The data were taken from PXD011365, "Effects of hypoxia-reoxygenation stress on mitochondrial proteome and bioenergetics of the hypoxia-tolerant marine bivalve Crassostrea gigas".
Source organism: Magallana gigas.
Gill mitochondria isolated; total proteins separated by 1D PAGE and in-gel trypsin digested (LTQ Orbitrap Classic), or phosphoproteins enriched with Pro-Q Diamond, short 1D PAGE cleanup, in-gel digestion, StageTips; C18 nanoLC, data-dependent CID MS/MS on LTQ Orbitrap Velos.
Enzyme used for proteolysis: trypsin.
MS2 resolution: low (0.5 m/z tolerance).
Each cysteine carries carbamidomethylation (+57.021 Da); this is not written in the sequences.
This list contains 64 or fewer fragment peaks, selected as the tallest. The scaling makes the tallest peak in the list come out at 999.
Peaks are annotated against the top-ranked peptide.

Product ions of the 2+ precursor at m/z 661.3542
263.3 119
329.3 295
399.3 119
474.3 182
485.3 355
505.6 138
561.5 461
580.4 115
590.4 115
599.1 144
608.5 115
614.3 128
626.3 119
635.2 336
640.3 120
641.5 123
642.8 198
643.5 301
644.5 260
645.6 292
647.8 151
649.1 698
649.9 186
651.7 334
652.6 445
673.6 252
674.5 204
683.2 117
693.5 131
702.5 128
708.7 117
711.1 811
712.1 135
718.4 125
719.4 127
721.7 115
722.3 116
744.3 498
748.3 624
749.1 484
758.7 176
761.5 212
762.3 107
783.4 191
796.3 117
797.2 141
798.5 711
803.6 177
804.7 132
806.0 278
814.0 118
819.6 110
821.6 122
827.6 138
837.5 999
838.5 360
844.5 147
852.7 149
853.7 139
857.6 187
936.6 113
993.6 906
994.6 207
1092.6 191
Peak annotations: y7 (837.5) | y9 (993.6) | y5 (561.5) | precursor-H2O++ (652.6) | y7 isotope (838.5) | b5 (485.3) | b3 (329.3) | b7 (761.5) | y9 isotope (994.6) | y6 (674.5) | y10 (1092.6) | y4 (474.3) | y8 (936.6) | y7-H2O (819.6)
Ranked matches:
1. NDVGVYISDIVK (high)
Mods: none; Molecular formula: C59H96N14O20; Theoretical neutral mass: 1320.6925 Da; Error: +1.0 ppm; Explained intensity: 32%; Bond coverage: 7 of 11; Order not fixed by the main ion series: N1-D2, D9-K12